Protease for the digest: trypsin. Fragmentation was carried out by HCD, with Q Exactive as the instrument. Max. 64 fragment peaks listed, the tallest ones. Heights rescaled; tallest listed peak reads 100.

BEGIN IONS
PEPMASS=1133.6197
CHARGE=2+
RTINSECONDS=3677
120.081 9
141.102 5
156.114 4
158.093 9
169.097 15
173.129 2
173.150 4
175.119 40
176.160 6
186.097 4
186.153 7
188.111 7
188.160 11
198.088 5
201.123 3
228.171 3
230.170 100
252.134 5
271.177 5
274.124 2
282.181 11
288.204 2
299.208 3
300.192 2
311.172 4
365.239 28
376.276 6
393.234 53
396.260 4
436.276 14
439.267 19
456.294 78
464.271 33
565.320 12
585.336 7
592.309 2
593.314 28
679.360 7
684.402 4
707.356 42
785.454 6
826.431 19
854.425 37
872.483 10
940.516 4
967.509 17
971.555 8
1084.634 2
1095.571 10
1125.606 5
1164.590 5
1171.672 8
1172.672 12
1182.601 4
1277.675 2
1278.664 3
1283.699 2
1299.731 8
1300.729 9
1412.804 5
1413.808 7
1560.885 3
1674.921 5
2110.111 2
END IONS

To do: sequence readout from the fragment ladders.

A neutral mass of 2265.225 Da follows from the precursor at m/z 1133.6197 with charge 2+.

From a start of water plus a proton (19.018), the y ions read from the C-terminal end:
y1 175.119: +156.101 = R
y2 288.204: +113.085 = L/I
y4 456.294: +168.090 = a mass that would fit A + P
y5 585.336: +129.042 = E
y6 684.402: +99.066 = V
y7 785.454: +101.052 = T
y8 872.483: +87.029 = S
y9 971.555: +99.072 = V
y10 1084.634: +113.079 = L/I
y11 1171.672: +87.038 = S
y12 1299.731: +128.059 = Q
y13 1412.804: +113.073 = L/I
From the last y ion to the intact peptide (MH+): 853.43 = an unassigned stretch

Reading from the N-terminal end, the b series starts at a proton (1.007):
b1 393.234: +392.227 = Y with the terminal +229.16
b2 464.271: +71.037 = A
b3 593.314: +129.043 = E
b4 707.356: +114.042 = N
b5 854.425: +147.069 = F
b6 967.509: +113.084 = L/I
b7 1095.571: +128.062 = Q
b8 1182.601: +87.030 = S

So far the sequence reads (+229.16)-YAENFLQSLVSTVE<gap 168.090>LR, with masses in place of the unread parts. L is written for L/I.

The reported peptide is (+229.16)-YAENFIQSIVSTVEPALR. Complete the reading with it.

168.090 Da is PA, whose residues add up to 168.090.
The peptide's calculated mass is 2265.221 Da.

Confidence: 0.99
Ions assigned: immonium F = 120.081, int(PA-CO) = 141.102, y1-NH3 = 158.093, int(PA) = 169.097, int(SI-CO) = 173.129, y1 = 175.119, int(SI) = 201.123, intact tag = 230.170, y2-NH3 = 271.177, int(PAL) = 282.181, y2 = 288.204, int(SIV) = 300.192, a1 = 365.239, b1 = 393.234, a2 = 436.276, y4-NH3 = 439.267, y4 = 456.294, b2 = 464.271, a3 = 565.320, y5 = 585.336, b3 = 593.314, a4 = 679.360, y6 = 684.402, b4 = 707.356, y7 = 785.454, a5 = 826.431, b5 = 854.425, y8 = 872.483, b6 = 967.509, y9 = 971.555, y10 = 1084.634, b7 = 1095.571, b8-H2O = 1164.590, y11 = 1171.672, b8 = 1182.601, b9-H2O = 1277.675, b9-NH3 = 1278.664, y12 = 1299.731, y12 13C = 1300.729, y13 = 1412.804, y13 13C = 1413.808